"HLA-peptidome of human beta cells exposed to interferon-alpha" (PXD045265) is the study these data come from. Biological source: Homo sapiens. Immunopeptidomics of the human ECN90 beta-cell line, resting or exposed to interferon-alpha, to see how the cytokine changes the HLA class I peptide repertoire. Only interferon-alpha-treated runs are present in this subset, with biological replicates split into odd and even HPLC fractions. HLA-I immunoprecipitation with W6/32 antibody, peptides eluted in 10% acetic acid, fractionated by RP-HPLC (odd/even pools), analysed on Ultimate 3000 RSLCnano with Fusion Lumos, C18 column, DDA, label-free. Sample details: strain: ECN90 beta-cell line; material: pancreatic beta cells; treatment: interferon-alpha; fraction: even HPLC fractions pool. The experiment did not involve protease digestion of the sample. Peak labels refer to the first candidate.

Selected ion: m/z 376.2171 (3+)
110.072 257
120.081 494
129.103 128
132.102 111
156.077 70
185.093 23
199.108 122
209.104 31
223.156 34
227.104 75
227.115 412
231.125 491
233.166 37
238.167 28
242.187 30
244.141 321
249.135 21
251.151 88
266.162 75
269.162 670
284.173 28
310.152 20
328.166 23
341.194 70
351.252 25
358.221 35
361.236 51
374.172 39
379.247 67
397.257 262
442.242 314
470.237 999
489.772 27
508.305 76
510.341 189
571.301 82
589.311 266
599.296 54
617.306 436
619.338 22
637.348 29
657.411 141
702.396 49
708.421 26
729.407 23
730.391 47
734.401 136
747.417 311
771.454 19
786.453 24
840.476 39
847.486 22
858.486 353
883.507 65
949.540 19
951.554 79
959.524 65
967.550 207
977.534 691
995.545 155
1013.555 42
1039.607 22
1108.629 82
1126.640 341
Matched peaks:
- y1+, 132.102
- y2+, 269.162
- y3+, 397.257
- y4+, 510.341
- y5+, 657.411
- y6+, 786.453
- y7+, 883.507
- y8+, 1039.607
- b2+, 244.141
- b3+, 341.194
- b4+, 470.237
- b5+, 617.306
- b6+, 730.391
- b7+, 858.486
- b8+, 995.545
- y2-H2O+, 251.151
- y3-H2O+, 379.247
- b2-NH3+, 227.115
- b5-H2O+, 599.296
- b7-H2O+, 840.476
- b8-H2O+, 977.534
- a4+, 442.242
- a5+, 589.311
- a6+, 702.396
- a8+, 967.550
- precursor+, 1126.640
- PE-CO internal, 199.108
- PE internal, 227.104
- KH-CO internal, 238.167
- IK internal, 242.187
- KH internal, 266.162
- PEF internal, 374.172
- immonium H, 110.072
- immonium F, 120.081
Plausible peptides:
  SRPEFIKHL (confidence 99%)
Modifications: none
Elemental formula: C52H83N15O13
Calculated mass: 1125.6295 Da
Error: -0.0 ppm
Protein: Ceramide kinase-like protein (CERKL, Q49MI3)
Protein positions: 464-472
Protein's organism: Homo sapiens
Observed mass: 1125.629 Da
Order taken from the database: none